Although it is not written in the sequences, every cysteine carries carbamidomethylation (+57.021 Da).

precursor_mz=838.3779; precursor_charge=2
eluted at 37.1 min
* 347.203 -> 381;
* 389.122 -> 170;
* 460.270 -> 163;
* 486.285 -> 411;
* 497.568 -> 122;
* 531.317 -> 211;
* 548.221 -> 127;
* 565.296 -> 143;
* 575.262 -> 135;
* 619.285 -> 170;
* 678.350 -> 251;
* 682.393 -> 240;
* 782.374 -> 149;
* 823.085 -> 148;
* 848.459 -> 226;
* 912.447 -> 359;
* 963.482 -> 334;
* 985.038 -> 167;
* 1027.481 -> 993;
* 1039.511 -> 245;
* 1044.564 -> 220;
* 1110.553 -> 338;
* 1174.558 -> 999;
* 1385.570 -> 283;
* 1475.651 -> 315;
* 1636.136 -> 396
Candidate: LSGDEFDSFM[+15.9949]ALAEK (confidence 99%)
Formula: C73H110N16O27S | Monoisotopic mass: 1674.7447 Da | Share of listed intensity explained: 54% | Backbone bonds with an ion: 7 of 14 | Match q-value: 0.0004 | Stretches of unproven order: L1-S2, G3-E5, S8-F9, L12-K15
Ion assignments:
y4	460.270
y5	531.317
y6	678.350
y8	912.447
y9	1027.481
y10	1174.558
y13	1475.651
y8-CH4SO	848.459
y9-CH4SO	963.482
y10-CH4SO	1110.553

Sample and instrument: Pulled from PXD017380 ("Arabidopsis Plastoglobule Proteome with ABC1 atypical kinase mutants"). The sample under study is from Arabidopsis thaliana. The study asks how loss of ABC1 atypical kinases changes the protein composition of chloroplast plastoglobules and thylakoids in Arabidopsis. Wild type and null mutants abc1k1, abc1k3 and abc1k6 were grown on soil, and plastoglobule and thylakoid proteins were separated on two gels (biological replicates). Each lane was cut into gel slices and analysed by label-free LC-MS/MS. The sample: strain: Col-0; time: 2.5 weeks growth; medium: soil, 16 hour photoperiod. Peptides were produced with trypsin as the protease. Source instrument: Q Exactive.